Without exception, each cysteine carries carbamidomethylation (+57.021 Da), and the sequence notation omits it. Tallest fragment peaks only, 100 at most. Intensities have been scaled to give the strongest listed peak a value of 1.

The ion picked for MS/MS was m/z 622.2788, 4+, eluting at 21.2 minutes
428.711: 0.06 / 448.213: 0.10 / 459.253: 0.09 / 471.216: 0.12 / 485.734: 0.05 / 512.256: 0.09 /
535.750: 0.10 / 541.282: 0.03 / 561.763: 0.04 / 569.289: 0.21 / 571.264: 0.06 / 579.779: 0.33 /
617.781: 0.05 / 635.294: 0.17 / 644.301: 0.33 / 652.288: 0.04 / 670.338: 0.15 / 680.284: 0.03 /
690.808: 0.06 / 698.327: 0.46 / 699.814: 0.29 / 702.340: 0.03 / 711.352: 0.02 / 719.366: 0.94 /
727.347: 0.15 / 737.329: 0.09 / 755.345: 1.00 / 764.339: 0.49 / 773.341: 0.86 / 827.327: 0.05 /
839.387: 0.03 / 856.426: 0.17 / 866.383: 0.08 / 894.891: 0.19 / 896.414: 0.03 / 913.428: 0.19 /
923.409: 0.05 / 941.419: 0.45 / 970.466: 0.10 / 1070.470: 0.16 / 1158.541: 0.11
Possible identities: {"RPGGGSGEGWEEESTNHPYHFR": "high, 99%"}
Modifications: none | Elemental formula: C107H148N34O36 | Precursor mass error: +2.6 ppm | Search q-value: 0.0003 | Observed mass: 2485.086 Da
Peak labels:
| m/z | ion |
|---|---|
| 428.711 | y6++ |
| 459.253 | y3 |
| 471.216 | b10++ |
| 485.734 | y7++ |
| 512.256 | b6 |
| 541.282 | a7 |
| 569.289 | b7 |
| 571.264 | y9-NH3++ |
| 579.779 | y9++ |
| 617.781 | precursor-H2O++++ |
| 635.294 | y10-H2O++ |
| 644.301 | y10++ |
| 698.327 | b8 |
| 699.814 | y11-H2O++ |
| 702.340 | y5-NH3 |
| 719.366 | y5 |
| 727.347 | a9 |
| 737.329 | b9-H2O |
| 755.345 | b9 |
| 764.339 | y12-H2O++ |
| 773.341 | y12++ |
| 839.387 | y6-NH3 |
| 856.426 | y6 |
| 866.383 | y13++ |
| 894.891 | y14++ |
| 913.428 | a10 |
| 923.409 | b10-H2O |
| 941.419 | b10 |
| 970.466 | y7 |
| 1070.470 | b11 |
| 1158.541 | y9 |

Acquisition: Material from Arabidopsis thaliana was analysed. Conditions of this sample: material: rosette leaf, StrepTactin affinity eluate. Proteolytic enzyme: trypsin. Source instrument: Q Exactive.